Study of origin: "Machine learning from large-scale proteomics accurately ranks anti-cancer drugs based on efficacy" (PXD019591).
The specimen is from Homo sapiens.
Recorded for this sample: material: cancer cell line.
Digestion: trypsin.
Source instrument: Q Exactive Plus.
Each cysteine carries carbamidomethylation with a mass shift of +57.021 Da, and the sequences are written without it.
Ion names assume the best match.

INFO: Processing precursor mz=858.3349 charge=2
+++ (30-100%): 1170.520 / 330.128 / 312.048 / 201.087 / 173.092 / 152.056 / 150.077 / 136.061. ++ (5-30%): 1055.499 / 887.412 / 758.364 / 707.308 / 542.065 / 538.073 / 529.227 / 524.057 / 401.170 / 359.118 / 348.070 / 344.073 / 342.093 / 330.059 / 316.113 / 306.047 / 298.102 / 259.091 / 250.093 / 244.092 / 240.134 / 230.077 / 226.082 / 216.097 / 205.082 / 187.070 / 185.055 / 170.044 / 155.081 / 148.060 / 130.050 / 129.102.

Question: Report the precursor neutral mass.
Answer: With 1.00728 as the proton mass, (m/z − 1.00728) × 2 = 1714.655 Da.

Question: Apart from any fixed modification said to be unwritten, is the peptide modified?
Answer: Yes, list phosphorylation on S9.

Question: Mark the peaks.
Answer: 148.06 (y1) | 205.08 (y2) | 201.09 (b2) | 330.13 (b3) | 401.17 (b4) | 529.23 (b5) | 758.36 (b7) | 887.41 (b8) | 130.05 (y1-18) | 187.07 (y2-18) | 316.11 (y3-18) | 1055.50 (b10-98) | 1170.52 (b11-98) | 707.31 (b13-98^2) | 173.09 (a2) | 216.10 (NE-28 internal) | 226.08 (NE-18 internal) | 230.08 (DN internal) | 244.09 (NE internal) | 259.09 (EE internal) | 359.12 (DNE internal)

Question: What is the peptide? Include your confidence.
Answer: AEEAQKTES(+79.97)VDNEGE, 99%

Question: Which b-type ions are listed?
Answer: b2, b3, b4, b5, b7 and b8.

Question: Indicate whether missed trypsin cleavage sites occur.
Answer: Missed cleavage count: 1; located after K6.

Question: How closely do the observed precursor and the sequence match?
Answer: The mass error is -1.1 ppm, as the calculated m/z is 858.3358.

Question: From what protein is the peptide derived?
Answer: High mobility group nucleosome-binding domain-containing protein 3 (HMGN3, Q15651), residues 85 to 99.